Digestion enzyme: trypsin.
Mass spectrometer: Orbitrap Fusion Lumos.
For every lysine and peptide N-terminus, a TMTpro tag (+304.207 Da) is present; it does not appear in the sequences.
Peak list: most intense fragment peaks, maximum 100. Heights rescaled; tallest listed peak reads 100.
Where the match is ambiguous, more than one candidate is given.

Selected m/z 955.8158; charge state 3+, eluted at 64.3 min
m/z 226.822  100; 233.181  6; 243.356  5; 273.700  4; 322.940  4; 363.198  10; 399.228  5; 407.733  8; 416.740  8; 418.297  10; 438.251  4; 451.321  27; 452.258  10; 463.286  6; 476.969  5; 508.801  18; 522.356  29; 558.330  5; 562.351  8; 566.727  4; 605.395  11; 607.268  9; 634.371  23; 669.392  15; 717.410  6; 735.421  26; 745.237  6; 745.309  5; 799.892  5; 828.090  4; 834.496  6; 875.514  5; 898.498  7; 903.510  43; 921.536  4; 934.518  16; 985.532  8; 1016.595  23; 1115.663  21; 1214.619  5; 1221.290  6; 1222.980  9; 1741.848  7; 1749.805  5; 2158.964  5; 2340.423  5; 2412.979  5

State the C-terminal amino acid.
The residue is lysine (K).

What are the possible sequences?
1) LTDTPAIVSTDADEM[+15.9949]STQM[+15.9949]AK, 0.99

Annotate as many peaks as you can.
| m/z | ion |
|---|---|
| 903.510 | b6 |
| 522.356 | y2 |
| 451.321 | y1 |
| 735.421 | b4 |
| 634.371 | b3 |
| 1016.595 | b7 |
| 1115.663 | b8 |
| 669.392 | y3 |
| 605.395 | y3-CH4SO |
| 418.297 | b1 |
| 985.532 | y6 |
| 898.498 | y5 |
| 717.410 | b4-H2O |
| 834.496 | y5-CH4SO |
| 875.514 | a6 |
| 399.228 | y4++ |
| 921.536 | y6-CH4SO |

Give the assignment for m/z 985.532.
The ion y6 gives the peak at m/z 985.532; it corresponds to the last 6 residues (STQMAK), charge 1+.

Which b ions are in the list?
b1, b3, b4, b6, b7 and b8.

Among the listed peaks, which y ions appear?
y1, y2, y3, y4, y5 and y6.

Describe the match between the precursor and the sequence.
Referenced to the computed m/z of 955.8166, the error is -0.9 ppm.